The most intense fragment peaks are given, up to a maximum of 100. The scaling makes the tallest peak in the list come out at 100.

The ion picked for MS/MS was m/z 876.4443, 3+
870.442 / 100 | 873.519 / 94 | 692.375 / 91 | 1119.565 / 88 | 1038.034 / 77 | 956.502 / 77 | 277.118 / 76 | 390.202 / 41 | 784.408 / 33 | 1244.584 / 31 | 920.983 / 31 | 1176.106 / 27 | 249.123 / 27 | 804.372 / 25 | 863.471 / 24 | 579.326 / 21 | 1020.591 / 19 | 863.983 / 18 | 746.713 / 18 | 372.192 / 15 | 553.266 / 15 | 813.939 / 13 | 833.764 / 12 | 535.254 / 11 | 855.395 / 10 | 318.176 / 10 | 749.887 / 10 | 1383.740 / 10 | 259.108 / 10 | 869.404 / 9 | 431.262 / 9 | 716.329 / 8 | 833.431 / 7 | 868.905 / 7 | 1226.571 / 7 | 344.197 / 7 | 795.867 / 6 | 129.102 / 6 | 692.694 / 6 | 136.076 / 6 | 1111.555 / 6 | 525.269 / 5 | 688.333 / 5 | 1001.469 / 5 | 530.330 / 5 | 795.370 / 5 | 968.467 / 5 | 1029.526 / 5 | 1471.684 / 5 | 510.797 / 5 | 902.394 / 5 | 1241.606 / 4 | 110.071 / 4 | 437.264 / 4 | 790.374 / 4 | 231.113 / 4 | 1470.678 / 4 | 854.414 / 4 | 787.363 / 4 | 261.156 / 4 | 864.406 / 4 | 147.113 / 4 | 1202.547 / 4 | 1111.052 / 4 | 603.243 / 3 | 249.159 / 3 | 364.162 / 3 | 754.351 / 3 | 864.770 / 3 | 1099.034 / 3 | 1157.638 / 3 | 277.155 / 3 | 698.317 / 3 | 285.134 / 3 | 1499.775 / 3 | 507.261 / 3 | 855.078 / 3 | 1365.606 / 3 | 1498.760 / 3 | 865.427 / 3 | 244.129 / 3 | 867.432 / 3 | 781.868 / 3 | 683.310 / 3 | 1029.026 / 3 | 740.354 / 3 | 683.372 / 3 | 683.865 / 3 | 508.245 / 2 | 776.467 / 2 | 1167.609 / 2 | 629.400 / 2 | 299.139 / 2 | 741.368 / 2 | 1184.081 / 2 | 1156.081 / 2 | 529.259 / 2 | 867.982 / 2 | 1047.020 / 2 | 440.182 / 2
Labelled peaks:
147.113 → y1
261.156 → y2
318.176 → y3
431.262 → y4
530.330 → y5
629.400 → y6
776.467 → y7
873.519 → y8
437.264 → y8^2
1020.591 → y9
510.797 → y9^2
1157.638 → y10
579.326 → y10^2
1383.740 → y12
692.375 → y12^2
1498.760 → y13
749.887 → y13^2
813.939 → y14^2
863.471 → y15^2
920.983 → y16^2
956.502 → y17^2
1038.034 → y18^2
1119.565 → y19^2
746.713 → y19^3
1176.106 → y20^2
784.408 → y20^3
833.431 → y21^3
277.118 → b2
390.202 → b3
553.266 → b4
716.329 → b5
787.363 → b6
902.394 → b7
1001.469 → b8
1244.584 → b10
1470.678 → b12
804.372 → b13^2
1099.034 → b18^2
1184.081 → b20^2
129.102 → y1-H2O
244.129 → y2-NH3
683.372 → y12-H2O^2
683.865 → y12-NH3^2
741.368 → y13-NH3^2
1029.026 → y18-H2O^2
1029.526 → y18-NH3^2
1111.052 → y19-NH3^2
259.108 → b2-H2O
372.192 → b3-H2O
535.254 → b4-H2O
698.317 → b5-H2O
1111.555 → b9-H2O
1226.571 → b10-H2O
795.370 → b13-H2O^2
868.905 → b14-H2O^2
249.123 → a2
525.269 → a4
688.333 → a5
870.442 → parent-H2O^3
249.159 → internal IY-CO
277.155 → internal IY
285.134 → internal HF
344.197 → internal PFV
364.162 → internal PEH
529.259 → internal HFPF
110.071 → immonium H
136.076 → immonium Y
795.867 → b13-H2O^2+i
833.764 → y21^3+i
869.404 → b14-H2O^2+i
1471.684 → b12+i
1499.775 → y13+i
Possible sequences:
- EFIYYADVKDPEHFPFVVLGNK: 0.99
PTMs: none
Formula: C127H179N27O34
Calculated mass: 2626.3108 Da
Backbone bonds with an ion: 20 of 21
Precursor neutral mass: 2626.311 Da

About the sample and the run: Dissociation method: HCD. Source: synthetic peptides.